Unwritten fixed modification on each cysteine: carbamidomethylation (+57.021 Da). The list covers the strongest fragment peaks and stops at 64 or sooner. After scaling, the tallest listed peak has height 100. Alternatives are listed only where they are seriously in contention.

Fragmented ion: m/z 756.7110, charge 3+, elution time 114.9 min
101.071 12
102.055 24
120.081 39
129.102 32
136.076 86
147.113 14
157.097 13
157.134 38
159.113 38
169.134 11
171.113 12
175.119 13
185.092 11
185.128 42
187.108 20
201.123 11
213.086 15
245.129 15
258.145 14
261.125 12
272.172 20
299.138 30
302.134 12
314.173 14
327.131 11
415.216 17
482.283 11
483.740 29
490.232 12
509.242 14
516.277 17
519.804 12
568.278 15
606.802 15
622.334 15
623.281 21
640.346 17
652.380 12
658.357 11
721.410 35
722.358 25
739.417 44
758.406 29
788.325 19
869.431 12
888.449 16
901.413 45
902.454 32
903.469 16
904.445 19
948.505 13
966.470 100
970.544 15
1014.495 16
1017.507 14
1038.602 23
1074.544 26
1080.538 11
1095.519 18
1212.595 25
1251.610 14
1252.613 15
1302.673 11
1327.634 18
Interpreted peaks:
- y1, 147.113
- y4, 509.242
- y5, 623.281
- y6, 722.358
- y7, 869.431
- y8, 966.470
- y8(2+), 483.740
- y9, 1095.519
- y11, 1251.610
- b2, 185.128
- b3, 314.173
- b4, 415.216
- b9, 904.445
- b10, 1017.507
- b11, 1074.544
- b13, 1302.673
- y1-18, 129.102
- y2-17, 258.145
- y6-64, 658.357
- a2, 157.134
- PSTGF internal, 490.232
- immonium Q, 101.071
- immonium E, 102.055
- immonium F, 120.081
- y11 13C, 1252.613
Top candidate: ALETPSTGFIGVEPFVNSM[Oxidation]QK, probability 99%
Mods: oxidation on M19
Theoretical neutral mass: 2267.1144 Da
Error: -1.4 ppm
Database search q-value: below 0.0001
Observed mass: 2267.111 Da
Stretches of unproven order: A1-L2, P5-F9, S18-Q20

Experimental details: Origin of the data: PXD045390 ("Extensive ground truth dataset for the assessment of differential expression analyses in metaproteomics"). Digested with trypsin. Setup: Orbitrap Exploris 480, HCD.